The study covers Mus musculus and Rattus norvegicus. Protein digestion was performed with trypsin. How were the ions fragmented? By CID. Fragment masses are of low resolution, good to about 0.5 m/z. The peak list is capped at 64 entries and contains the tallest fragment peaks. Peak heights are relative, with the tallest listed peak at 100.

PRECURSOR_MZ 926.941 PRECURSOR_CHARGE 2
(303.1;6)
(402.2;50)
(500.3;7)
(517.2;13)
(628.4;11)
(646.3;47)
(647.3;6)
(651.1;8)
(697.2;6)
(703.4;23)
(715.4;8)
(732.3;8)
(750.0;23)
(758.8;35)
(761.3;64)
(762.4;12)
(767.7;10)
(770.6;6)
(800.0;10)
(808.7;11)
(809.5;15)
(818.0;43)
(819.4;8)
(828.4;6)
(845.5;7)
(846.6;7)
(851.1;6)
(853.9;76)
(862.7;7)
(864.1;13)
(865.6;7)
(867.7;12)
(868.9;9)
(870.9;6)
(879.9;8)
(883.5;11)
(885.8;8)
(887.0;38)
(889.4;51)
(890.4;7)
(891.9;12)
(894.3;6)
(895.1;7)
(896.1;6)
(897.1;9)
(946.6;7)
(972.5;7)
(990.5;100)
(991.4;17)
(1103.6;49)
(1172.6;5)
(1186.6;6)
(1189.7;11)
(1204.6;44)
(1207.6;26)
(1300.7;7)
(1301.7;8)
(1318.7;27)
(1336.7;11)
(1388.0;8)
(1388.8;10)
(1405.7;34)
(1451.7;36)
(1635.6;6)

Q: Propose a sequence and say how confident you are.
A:
  SMTQSNTLTKDEDVQR, probability 99%

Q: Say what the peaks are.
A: y8 at 990.5, y6 at 761.3, y7 at 889.4, y3 at 402.2, y9 at 1103.6, y5 at 646.3, y10 at 1204.6, y14(2+) at 818.0, b13 at 1451.7, y12 at 1405.7, y11 at 1318.7, b11 at 1207.6, y12(2+) at 703.4, y8+i at 991.4, b5-H2O or y4 at 517.2, y6+i at 762.4, b12 at 1336.7, b11-H2O at 1189.7, y15(2+) at 883.5, y5-H2O at 628.4, y12-NH3 at 1388.8, y11-H2O(2+) at 651.1, y11-NH3 at 1301.7, b7-H2O at 732.3, y11-H2O at 1300.7, y7+i at 890.4, y8-H2O at 972.5, b9-H2O at 946.6, y4-NH3 at 500.3, y5+i at 647.3, y10-H2O at 1186.6

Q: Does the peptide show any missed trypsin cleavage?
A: It contains 1, located after K10.

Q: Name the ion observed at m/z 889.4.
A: Ion y7 is the peak at m/z 889.4: the last 7 residues (KDEDVQR), charge 1+.

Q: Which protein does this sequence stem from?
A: Serine/threonine-protein kinase MRCK beta (Cdc42bpb, Q7TT50, Mus musculus), residues 417 to 432.